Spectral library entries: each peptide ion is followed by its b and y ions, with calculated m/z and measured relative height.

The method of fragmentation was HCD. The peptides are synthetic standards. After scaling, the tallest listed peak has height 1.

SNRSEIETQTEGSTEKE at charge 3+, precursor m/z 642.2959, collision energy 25
	148.060:0.178 "y1"
	203.103:0.031 "y3^2+"
	276.155:0.210 "y2"
	287.633:0.026 "b5^2+"
	344.175:0.049 "b6^2+"
	358.183:0.030 "b3"
	390.175:0.033 "y7^2+"
	405.198:0.078 "y3"
	408.696:0.212 "b7^2+"
	440.698:0.156 "y8^2+"
	445.215:0.059 "b4"
	459.220:0.311 "b8^2+"
	504.728:0.064 "y9^2+"
	506.246:0.150 "y4"
	523.249:0.262 "b9^2+"
	555.251:0.213 "y10^2+"
	573.773:0.404 "b10^2+"
	574.258:0.433 "b5"
	593.278:0.180 "y5"
	619.773:0.020 "y11^2+"
	638.294:0.076 "b11^2+"
	650.299:0.927 "y6"
	666.805:0.040 "b12^2+"
	687.342:0.490 "b6"
	710.321:0.041 "b13^2+"
	779.342:0.605 "y7"
	816.385:0.836 "b7"
	825.366:0.064 "b15^2+"
	862.403:0.082 "y15^2+"
	880.389:1.000 "y8"
	889.414:0.025 "b16^2+"
	917.432:0.281 "b8"
	1008.448:0.191 "y9"
	1045.491:0.252 "b9"
	1109.496:0.165 "y10"
	1146.539:0.059 "b10"
	1238.538:0.040 "y11"

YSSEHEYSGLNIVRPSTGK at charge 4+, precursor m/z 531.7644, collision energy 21
	147.113:0.019 "y1"
	251.103:0.189 "b2"
	302.622:0.025 "b5^2+"
	367.143:0.038 "b6^2+"
	372.722:0.023 "y7^2+"
	410.238:0.021 "y12^3+"
	429.264:0.013 "y8^2+"
	448.675:0.023 "b7^2+"
	486.285:0.071 "y9^2+"
	492.191:0.018 "b8^2+"
	542.827:0.018 "y10^2+"
	553.293:0.042 "y15^3+"
	571.338:0.091 "y11^2+"
	596.308:0.031 "y16^3+"
	604.236:0.020 "b5"
	614.854:0.150 "y12^2+"
	625.318:0.919 "y17^3+"
	654.329:1.000 "y18^3+"
	696.386:0.075 "y13^2+"
	760.907:0.019 "y14^2+"

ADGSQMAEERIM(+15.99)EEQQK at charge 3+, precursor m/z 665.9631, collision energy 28
	147.113:0.038 "y1"
	187.071:0.221 "b2"
	244.093:0.085 "b3"
	275.171:0.026 "y2"
	331.125:0.068 "b4"
	403.230:0.023 "y3"
	459.183:0.057 "b5"
	532.273:0.038 "y4"
	538.227:0.008 "b10^2+"
	539.271:0.063 "y8^2+"
	590.224:0.043 "b6"
	603.793:0.168 "y9^2+"
	668.314:0.329 "y10^2+"
	703.833:0.839 "y11^2+"
	769.353:1.000 "y12^2+"
	808.351:0.018 "y6"
	833.382:0.401 "y13^2+"
	876.898:0.158 "y14^2+"
	905.409:0.491 "y15^2+"
	921.435:0.021 "y7"
	962.922:0.130 "y16^2+"

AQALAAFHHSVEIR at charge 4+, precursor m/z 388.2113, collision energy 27
	175.119:0.078 "y1"
	200.103:0.173 "b2"
	258.661:0.006 "y4^2+"
	271.140:0.061 "b3"
	288.203:0.258 "y2"
	293.159:0.009 "y7^3+"
	342.182:0.020 "y8^3+"
	365.861:0.033 "y9^3+"
	370.706:0.111 "y6^2+"
	384.224:0.022 "b4"
	389.540:0.060 "y10^3+"
	417.246:0.146 "y3"
	439.236:0.346 "y7^2+"
	455.261:0.012 "b5"
	474.246:0.012 "b9^2+"
	512.770:0.204 "y8^2+"
	516.314:0.054 "y4"
	517.762:0.010 "b10^2+"
	548.288:0.421 "y9^2+"
	583.807:1.000 "y10^2+"
	603.346:0.261 "y5"
	640.349:0.123 "y11^2+"
	675.867:0.011 "y12^2+"
	740.405:0.376 "y6"
	877.464:0.055 "y7"
	1024.532:0.013 "y8"

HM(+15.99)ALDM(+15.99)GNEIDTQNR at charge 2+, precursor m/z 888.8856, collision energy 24
	285.102:0.570 "b2"
	469.223:0.361 "b4"
	518.268:1.000 "y4"
	584.250:0.592 "b5"
	820.356:0.801 "y14^2+"
	1031.392:0.260 "b9"
	1046.486:0.288 "y9"
	1144.476:0.353 "b10"
	1193.521:0.622 "y10"
	1259.503:0.856 "b11"
	1308.548:0.466 "y11"
	1421.633:0.276 "y12"
	1492.670:0.898 "y13"

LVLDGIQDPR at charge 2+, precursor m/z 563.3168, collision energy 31
	175.119:0.055 "y1"
	213.160:0.558 "b2"
	272.172:1.000 "y2"
	326.244:0.040 "b3"
	387.199:0.024 "y3"
	441.271:0.039 "b4"
	457.241:0.054 "y8^2+"
	498.292:0.048 "b5"
	515.257:0.137 "y4"
	611.376:0.019 "b6"
	628.341:0.037 "y5"
	685.363:0.295 "y6"
	800.390:0.367 "y7"
	854.462:0.030 "b8"
	913.474:0.652 "y8"
	1012.542:0.034 "y9"

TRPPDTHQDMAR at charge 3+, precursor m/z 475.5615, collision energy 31
	175.119:0.121 "y1"
	246.156:0.054 "y2"
	258.156:0.180 "b2"
	310.645:0.013 "y5^2+"
	334.672:0.011 "b6^2+"
	355.209:0.016 "b3"
	377.197:0.262 "y3"
	379.174:0.340 "y6^2+"
	403.201:0.094 "b7^2+"
	429.698:0.610 "y7^2+"
	467.230:0.081 "b8^2+"
	487.211:0.014 "y8^2+"
	492.223:0.424 "y4"
	524.744:0.165 "b9^2+"
	535.738:0.140 "y9^2+"
	567.289:1.000 "b5"
	584.264:0.283 "y10^2+"
	590.264:0.037 "b10^2+"
	620.282:0.946 "y5"
	668.336:0.312 "b6"
	757.341:0.080 "y6"
	805.395:0.096 "b7"
	858.389:0.015 "y7"
	973.416:0.016 "y8"
	1070.468:0.028 "y9"

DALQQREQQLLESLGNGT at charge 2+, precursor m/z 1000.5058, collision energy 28
	120.066:0.009 "y1"
	177.087:0.044 "y2"
	187.071:0.054 "b2"
	291.130:0.084 "y3"
	300.155:0.132 "b3"
	348.151:0.126 "y4"
	428.214:0.070 "b4"
	461.235:0.280 "y5"
	548.267:0.411 "y6"
	549.270:0.617 "b9^2+"
	556.273:0.039 "b5"
	605.812:1.000 "b10^2+"
	662.354:0.532 "b11^2+"
	677.310:0.240 "y7"
	712.374:0.163 "b6"
	726.876:0.355 "b12^2+"
	770.392:0.257 "b13^2+"
	790.394:0.174 "y8"
	826.934:0.021 "b14^2+"
	841.416:0.200 "b7"
	855.444:0.107 "b15^2+"
	903.478:0.075 "y9"
	912.466:0.053 "b16^2+"
	940.977:0.315 "b17^2+"
	969.475:0.312 "b8"
	1031.537:0.032 "y10"
	1097.533:0.465 "b9"
	1159.595:0.018 "y11"
	1210.617:0.632 "b10"
	1323.702:0.690 "b11"
	1444.739:0.028 "y13"
	1452.744:0.466 "b12"
	1539.776:0.077 "b13"
	1652.860:0.026 "b14"

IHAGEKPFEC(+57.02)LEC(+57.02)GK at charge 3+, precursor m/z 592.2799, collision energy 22
	147.113:0.008 "y1"
	204.134:0.013 "y2"
	251.150:0.423 "b2"
	322.187:0.090 "b3"
	364.165:0.029 "y3"
	367.203:0.005 "b7^2+"
	383.665:0.004 "y6^2+"
	440.737:0.018 "b8^2+"
	493.208:0.015 "y4"
	505.259:0.022 "b9^2+"
	508.251:0.010 "b5"
	570.247:0.041 "y9^2+"
	585.274:0.019 "b10^2+"
	606.292:0.011 "y5"
	634.294:0.021 "y10^2+"
	636.346:0.017 "b6"
	641.816:0.009 "b11^2+"
	698.815:0.012 "y11^2+"
	706.337:0.022 "b12^2+"
	727.326:0.174 "y12^2+"
	762.845:1.000 "y13^2+"
	766.322:0.030 "y6"
	786.353:0.006 "b13^2+"
	814.863:0.007 "b14^2+"
	831.374:0.021 "y14^2+"
	895.365:0.014 "y7"
	1009.510:0.004 "b9"
	1042.433:0.006 "y8"
	1139.486:0.038 "y9"

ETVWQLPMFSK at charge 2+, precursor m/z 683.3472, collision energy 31
	147.113:0.092 "y1"
	231.098:0.135 "b2"
	234.145:0.159 "y2"
	330.166:0.085 "b3"
	381.213:0.133 "y3"
	512.254:0.027 "y4"
	516.245:0.025 "b4"
	518.768:0.082 "y8^2+"
	609.307:1.000 "y5"
	722.391:0.543 "y6"
	850.449:0.448 "y7"
	1036.528:0.565 "y8"
	1135.597:0.084 "y9"